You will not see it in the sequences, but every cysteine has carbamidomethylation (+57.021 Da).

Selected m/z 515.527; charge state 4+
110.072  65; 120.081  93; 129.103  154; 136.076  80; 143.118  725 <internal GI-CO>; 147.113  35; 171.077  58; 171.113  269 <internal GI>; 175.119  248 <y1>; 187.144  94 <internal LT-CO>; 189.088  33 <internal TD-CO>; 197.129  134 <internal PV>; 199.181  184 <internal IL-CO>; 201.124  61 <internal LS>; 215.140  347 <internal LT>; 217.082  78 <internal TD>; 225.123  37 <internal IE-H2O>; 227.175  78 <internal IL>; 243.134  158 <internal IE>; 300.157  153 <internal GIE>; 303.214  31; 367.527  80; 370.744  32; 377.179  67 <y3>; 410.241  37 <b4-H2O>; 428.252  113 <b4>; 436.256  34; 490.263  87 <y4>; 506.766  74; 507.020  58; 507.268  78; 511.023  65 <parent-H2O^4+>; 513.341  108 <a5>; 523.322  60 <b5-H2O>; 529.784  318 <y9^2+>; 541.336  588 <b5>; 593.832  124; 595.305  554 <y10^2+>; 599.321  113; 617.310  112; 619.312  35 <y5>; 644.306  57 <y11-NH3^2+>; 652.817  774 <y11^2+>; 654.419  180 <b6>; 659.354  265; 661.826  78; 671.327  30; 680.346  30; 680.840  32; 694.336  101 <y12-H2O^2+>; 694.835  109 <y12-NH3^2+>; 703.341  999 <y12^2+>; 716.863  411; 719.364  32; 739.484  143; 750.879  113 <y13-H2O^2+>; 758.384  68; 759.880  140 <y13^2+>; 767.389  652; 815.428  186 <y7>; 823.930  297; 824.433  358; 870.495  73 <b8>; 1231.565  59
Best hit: KGIEILTDMSRPVELSDR
Posterior probability: 0.99
Modified residues: none | Elemental formula: C87H151N25O30S | Monoisotopic mass: 2058.0779 Da | Explained intensity: 67% | Observed mass: 2058.079 Da | Residues whose order the peaks leave open: K1-E4, S10-R11, P12-V13, S16-D17

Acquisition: The analysed material came from Homo sapiens. How were the ions fragmented? By HCD.